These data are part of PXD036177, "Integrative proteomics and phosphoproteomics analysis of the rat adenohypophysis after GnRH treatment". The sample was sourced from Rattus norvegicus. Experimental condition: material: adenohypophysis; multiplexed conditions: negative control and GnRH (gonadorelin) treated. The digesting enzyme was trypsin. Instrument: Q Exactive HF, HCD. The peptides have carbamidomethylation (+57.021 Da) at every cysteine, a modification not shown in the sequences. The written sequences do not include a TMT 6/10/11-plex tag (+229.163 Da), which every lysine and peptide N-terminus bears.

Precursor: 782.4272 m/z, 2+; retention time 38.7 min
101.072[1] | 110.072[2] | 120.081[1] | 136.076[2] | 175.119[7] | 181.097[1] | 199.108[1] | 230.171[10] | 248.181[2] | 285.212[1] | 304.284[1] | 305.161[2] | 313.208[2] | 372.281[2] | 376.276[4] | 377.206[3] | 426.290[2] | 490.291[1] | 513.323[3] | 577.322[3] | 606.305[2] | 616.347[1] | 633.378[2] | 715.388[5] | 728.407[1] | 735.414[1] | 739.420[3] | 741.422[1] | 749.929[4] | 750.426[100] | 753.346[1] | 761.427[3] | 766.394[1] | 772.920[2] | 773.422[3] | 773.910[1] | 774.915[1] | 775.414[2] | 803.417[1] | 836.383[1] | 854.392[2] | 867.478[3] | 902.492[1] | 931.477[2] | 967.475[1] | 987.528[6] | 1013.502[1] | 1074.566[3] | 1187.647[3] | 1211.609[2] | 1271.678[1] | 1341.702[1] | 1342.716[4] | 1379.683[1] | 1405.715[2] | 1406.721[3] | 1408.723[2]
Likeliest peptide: M[Oxidation]LSPEQPTIFR, probability 0.99
Mods: oxidation on M1 | Chemical formula: C67[13C]4H115N16[15N]O20S | Calculated mass: 1562.8330 Da | Precursor error: +4.4 ppm | Bonds covered: 6 of 10 | Cleavage: one end was not made by the enzyme
Fragment ions:
175.119: y_1
633.378: y_5
761.427: y_6
987.528: y_8
1074.566: y_9
1187.647: y_10
377.206: b_1
490.291: b_2
577.322: b_3
803.417: b_5
931.477: b_6
305.161: y_2-NH3
616.347: y_5-NH3
426.290: b_2-CH4SO
513.323: b_3-CH4SO
739.420: b_5-CH4SO
867.478: b_6-CH4SO
750.426: precursor-CH4SO++
773.422: precursor-H2O++
773.910: precursor-NH3++
101.072: imm Q
120.081: imm F
230.171: whole tag